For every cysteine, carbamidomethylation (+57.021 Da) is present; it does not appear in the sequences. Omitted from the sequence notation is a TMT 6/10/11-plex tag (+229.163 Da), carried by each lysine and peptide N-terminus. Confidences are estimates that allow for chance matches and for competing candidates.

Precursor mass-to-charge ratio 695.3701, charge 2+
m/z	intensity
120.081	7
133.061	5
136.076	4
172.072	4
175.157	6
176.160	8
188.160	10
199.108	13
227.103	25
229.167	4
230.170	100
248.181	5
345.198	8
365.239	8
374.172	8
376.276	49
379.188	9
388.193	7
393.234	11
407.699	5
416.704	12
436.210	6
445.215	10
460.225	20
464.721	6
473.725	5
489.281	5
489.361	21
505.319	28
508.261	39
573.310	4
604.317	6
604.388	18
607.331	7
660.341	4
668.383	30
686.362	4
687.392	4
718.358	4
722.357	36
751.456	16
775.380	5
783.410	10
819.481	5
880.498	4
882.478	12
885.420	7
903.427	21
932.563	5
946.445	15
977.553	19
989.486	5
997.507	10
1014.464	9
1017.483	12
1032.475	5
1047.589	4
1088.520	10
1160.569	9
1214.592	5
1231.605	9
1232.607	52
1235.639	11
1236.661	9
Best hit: YDVDYEK
Estimated confidence: very high
Molecular formula: C58[13C]8H98N10[15N]2O20
Bonds covered: 6 of 6
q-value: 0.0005
Protein match: Protein disulfide-isomerase (PDIA3, A0A669EG24)
Position in protein: 264-270
Protein's organism: Oreochromis niloticus
Stretches of unproven order: none
Fragment matches: 136.076 [imm(Y)]; 230.170 [tag ion]; 365.239 [a1]; 376.276 [y1]; 393.234 [b1]; 505.319 [y2]; 508.261 [b2]; 607.331 [b3]; 668.383 [y3]; 686.362 [precursor-H2O(2+)]; 722.357 [b4]; 783.410 [y4]; 882.478 [y5]; 885.420 [b5]; 997.507 [y6]; 1014.464 [b6]

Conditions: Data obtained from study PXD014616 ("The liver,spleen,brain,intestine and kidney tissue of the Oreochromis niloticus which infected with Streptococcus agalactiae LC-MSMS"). The sample derives from Oreochromis niloticus niloticus. Tissue lysis in urea/SDS, reduction, alkylation, trypsin digestion, TMT labelling, pooling, high-pH reversed-phase fractionation, then nanoLC C18 with Q Exactive MS/MS (m/z 350-1300). Sample details: fraction: 5. Cleaved with trypsin. Spectra were recorded on Q Exactive using HCD fragmentation.